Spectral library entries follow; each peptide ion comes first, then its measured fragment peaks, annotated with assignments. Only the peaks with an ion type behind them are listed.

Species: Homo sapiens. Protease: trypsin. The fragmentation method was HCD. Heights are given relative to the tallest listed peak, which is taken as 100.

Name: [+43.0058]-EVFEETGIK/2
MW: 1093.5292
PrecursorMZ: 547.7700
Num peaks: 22
120.081 33 imm(F)
129.102 16 y1-H2O
130.086 9 y1-NH3
145.061 34 a1
147.113 15 y1
173.056 100 b1
201.124 10 y4-NH3++
244.129 5 a2
249.123 8 int(FE-CO)
260.196 4 y2
272.124 22 b2
277.118 10 int(FE)
317.218 9 y3
406.160 3 int(FEE)
412.211 4 y7++
418.265 19 y4
529.297 8 y5-H2O
658.336 9 y6-H2O
676.350 31 y6
805.412 4 y7-H2O
823.419 49 y7
922.488 14 y8
Estimated probability: 0.99

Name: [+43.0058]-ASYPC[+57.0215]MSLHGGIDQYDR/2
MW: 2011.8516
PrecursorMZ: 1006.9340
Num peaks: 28
202.082 13 b2
258.090 13 int(PC[+57.0215])
337.150 5 a3
347.135 14 b3-H2O
365.145 6 b3
389.130 9 int(PC[+57.0215]M)
453.209 4 y3
476.162 7 int(PC[+57.0215]MS)
581.267 26 y4
696.299 11 y5
726.305 6 int(PC[+57.0215]MSLH)
815.856 4 y14-H2O++
816.355 6 y14-NH3++
824.862 100 y14++
866.399 11 y7
906.394 18 y15++
923.420 49 y8
949.909 20 y16++
997.933 5 prec-H2O++
998.418 28 prec-NH3++
1060.478 41 y9
1090.438 7 b9
1173.561 11 y10
1260.595 20 y11
1391.632 9 y12
1432.598 4 b13
1551.663 7 y13
1648.721 41 y14
Estimated probability: 0.99